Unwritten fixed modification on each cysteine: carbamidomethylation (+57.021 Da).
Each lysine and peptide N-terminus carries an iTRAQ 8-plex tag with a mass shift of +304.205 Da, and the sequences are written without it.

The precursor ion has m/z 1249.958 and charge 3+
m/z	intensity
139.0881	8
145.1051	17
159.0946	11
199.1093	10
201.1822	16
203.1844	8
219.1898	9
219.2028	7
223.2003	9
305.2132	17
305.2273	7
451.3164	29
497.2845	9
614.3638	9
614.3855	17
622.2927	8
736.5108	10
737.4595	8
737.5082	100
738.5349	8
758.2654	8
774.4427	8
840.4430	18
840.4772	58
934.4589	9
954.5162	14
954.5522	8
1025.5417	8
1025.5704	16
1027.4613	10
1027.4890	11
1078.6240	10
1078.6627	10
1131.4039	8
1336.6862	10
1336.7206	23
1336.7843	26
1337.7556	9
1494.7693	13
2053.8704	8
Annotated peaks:
159.0946 → imm(W)
199.1093 → PT internal
305.2132 → tag ion
451.3164 → y1
614.3855 → y2
737.5082 → b1
758.2654 → PEDWDD internal
840.4772 → y4
934.4589 → b10 2+
954.5162 → y5
1025.5704 → y6
1027.4890 → b12 2+
1078.6240 → b4
1336.7206 → y9
1494.7693 → b7
Likeliest peptide: KPEDWDDEEDGEWTAPTIANPEYK
ID confidence: highly likely, 90%
PTMs: only the fixed ones
Explained intensity: 57%
Precursor neutral mass: 3746.852 Da

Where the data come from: Biological source: Arachis hypogaea. Protease: trypsin. Data were collected on TripleTOF 5600.